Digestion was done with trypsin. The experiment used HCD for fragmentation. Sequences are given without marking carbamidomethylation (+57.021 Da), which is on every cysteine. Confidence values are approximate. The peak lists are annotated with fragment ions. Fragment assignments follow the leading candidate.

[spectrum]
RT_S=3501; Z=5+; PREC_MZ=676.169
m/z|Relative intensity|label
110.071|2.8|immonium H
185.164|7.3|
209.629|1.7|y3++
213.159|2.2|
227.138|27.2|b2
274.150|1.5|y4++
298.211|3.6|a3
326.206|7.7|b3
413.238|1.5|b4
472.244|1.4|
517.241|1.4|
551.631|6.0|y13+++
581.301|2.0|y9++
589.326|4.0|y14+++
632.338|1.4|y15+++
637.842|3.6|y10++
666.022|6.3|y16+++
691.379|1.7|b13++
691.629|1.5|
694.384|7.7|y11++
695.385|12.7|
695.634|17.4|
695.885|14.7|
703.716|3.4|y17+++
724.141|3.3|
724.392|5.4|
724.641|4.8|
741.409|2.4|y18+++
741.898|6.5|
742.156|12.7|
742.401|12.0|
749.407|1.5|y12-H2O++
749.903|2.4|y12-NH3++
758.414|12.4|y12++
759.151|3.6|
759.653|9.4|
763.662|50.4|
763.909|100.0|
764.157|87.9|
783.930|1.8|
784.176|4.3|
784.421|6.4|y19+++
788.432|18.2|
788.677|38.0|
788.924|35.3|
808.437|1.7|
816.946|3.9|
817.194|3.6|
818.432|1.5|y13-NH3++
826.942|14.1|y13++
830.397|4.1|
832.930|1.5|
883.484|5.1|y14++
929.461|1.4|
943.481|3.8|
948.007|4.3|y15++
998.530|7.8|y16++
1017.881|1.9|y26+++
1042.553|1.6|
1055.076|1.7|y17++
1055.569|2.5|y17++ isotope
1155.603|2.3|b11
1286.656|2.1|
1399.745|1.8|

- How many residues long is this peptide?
  The peptide has 29 residues.

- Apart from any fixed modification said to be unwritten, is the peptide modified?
  Yes. Modification entry: acetylation on the N-terminus.

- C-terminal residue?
  The residue is arginine (R).

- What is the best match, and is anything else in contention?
  1. [+42.0106]-ALVSADSRIAELLTELHQLIKQTQEERSR	99%

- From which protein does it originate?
  SAGA-associated factor 29 (SGF29, Q96ES7), residues 2 to 30.

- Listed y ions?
  y3, y4, y9, y10, y11, y12, y13, y14, y15, y16, y17, y18, y19 and y26.

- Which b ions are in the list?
  b2, b3, b4, b11 and b13.